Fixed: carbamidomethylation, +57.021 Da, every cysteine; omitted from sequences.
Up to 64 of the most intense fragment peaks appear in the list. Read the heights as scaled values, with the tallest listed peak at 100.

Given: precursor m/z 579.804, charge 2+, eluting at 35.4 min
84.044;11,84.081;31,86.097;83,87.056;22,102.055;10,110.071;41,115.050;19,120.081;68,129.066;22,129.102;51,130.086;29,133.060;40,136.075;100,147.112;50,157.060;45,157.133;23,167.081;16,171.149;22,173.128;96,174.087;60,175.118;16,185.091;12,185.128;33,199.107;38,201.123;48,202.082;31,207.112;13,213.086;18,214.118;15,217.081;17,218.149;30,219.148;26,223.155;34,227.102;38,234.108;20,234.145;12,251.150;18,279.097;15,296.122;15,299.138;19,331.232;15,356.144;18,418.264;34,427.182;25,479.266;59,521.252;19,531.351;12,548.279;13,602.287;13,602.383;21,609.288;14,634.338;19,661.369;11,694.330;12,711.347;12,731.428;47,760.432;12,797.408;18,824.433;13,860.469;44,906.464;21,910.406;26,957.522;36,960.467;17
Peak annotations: {"147.112": "y1+ +K", "218.149": "y2+ +A", "331.232": "y3+ +L", "418.264": "y4+ +S", "531.351": "y5+ +I", "602.383": "y6+ +A", "731.428": "y7+ +E", "860.469": "y8+ +E", "957.522": "y9+ +P", "479.266": "y9++", "202.082": "b2+ +NS", "129.102": "y1-H2O+", "130.086": "y1-NH3+", "201.123": "y2-NH3+", "87.056": "a1+", "174.087": "a2+", "356.144": "int. PEE", "427.182": "int. PEEA", "84.044": "Imm-E-H2O", "84.081": "Imm-K-NH3", "86.097": "Imm-L/I", "102.055": "Imm-E"}
Best candidate: NSPEEAISLAK (confident, 99%)
Theoretical neutral mass: 1157.5928 Da; Explained intensity: 42%; Cleavages seen: 9 of 10; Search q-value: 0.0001; From protein: 14-3-3 protein sigma (SFN, P31947); Organism: Homo sapiens; Neutral mass: 1157.593 Da; Residues the ladder does not order: N1-S2

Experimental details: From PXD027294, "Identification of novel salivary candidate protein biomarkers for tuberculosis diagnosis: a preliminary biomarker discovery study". This sample is of Homo sapiens origin. Recorded for this sample: material: saliva. Proteins were subjected to digestion with trypsin. Instrument used: Q Exactive. Fragmentation used: HCD.